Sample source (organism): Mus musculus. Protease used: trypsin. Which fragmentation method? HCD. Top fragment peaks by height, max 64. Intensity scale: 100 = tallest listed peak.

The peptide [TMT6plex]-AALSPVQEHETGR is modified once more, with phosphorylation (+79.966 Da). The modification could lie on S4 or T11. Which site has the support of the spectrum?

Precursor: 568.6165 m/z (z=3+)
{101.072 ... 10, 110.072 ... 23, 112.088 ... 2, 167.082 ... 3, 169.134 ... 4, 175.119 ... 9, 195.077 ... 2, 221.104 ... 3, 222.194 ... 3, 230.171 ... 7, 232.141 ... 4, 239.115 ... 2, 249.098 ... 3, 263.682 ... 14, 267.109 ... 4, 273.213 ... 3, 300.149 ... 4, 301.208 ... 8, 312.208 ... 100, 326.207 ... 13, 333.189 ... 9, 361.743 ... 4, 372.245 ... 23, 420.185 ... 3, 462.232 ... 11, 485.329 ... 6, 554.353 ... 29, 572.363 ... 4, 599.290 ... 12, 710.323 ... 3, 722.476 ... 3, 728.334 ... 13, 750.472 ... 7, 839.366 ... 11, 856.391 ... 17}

Ion(s) y4 at 462.232, y5 at 599.290 and y7 at 856.391: match for S4, no match for T11. It is on S4, making the peptide [TMT6plex]-AALS[Phospho]PVQEHETGR.

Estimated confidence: 99%
Labelled peaks: imm. Q (101.072), imm. H (110.072), imm. R-NH3 (112.088), y1 (175.119), tag ion (230.171), y2 (232.141), internal EH-CO (239.115), internal EH-H2O (249.098), internal EH (267.109), a1 (273.213), y5^2 (300.149), b1 (301.208), y3 (333.189), b2 (372.245), y7-NH3^2 (420.185), y4 (462.232), b3 (485.329), b4-H3PO4 (554.353), y5 (599.290), y6-H2O (710.323), y6 (728.334), b6-H3PO4 (750.472), y7-NH3 (839.366), y7 (856.391)